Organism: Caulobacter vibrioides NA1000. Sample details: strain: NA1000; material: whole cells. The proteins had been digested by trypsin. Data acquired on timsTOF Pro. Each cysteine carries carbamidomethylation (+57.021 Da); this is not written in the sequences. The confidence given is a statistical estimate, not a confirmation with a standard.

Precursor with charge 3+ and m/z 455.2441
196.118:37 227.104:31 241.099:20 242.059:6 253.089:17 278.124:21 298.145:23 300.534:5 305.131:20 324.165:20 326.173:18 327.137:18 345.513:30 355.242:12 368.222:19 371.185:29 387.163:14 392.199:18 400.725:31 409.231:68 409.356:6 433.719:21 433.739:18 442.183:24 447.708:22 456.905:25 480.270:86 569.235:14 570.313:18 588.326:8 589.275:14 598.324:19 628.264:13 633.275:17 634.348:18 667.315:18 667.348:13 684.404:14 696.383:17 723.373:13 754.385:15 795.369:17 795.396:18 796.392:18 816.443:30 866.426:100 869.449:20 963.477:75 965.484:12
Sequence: TVTVPAEWAPHR, high
Formula: C62H94N18O17
Error: +4.4 ppm
Backbone bonds with an ion: 5 of 11
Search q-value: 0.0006
Protein: Porphyromonas-type peptidyl-arginine deiminase (CCNA_00211, A0A0H3C5E1)
Location: 2-13
Species: Caulobacter vibrioides
Stretches of unproven order: T1-V4, E7-W8, P10-R12
Peak labels:
196.118 37 ?
227.104 31 ?
241.099 20 ?
242.059 6 ?
253.089 17 ?
278.124 21 ?
298.145 23 ?
300.534 5 ?
305.131 20 ?
324.165 20 ?
326.173 18 ?
327.137 18 ?
345.513 30 ?
355.242 12 ?
368.222 19 ?
371.185 29 ?
387.163 14 ?
392.199 18 y3-NH3
400.725 31 ?
409.231 68 y3
409.356 6 ?
433.719 21 y7^2
433.739 18 ?
442.183 24 ?
447.708 22 ?
456.905 25 ?
480.270 86 y4
569.235 14 ?
570.313 18 ?
588.326 8 ?
589.275 14 ?
598.324 19 ?
628.264 13 ?
633.275 17 ?
634.348 18 ?
667.315 18 ?
667.348 13 ?
684.404 14 ?
696.383 17 ?
723.373 13 ?
754.385 15 ?
795.369 17 ?
795.396 18 y6
796.392 18 y6+i
816.443 30 ?
866.426 100 y7
869.449 20 ?
963.477 75 y8
965.484 12 ?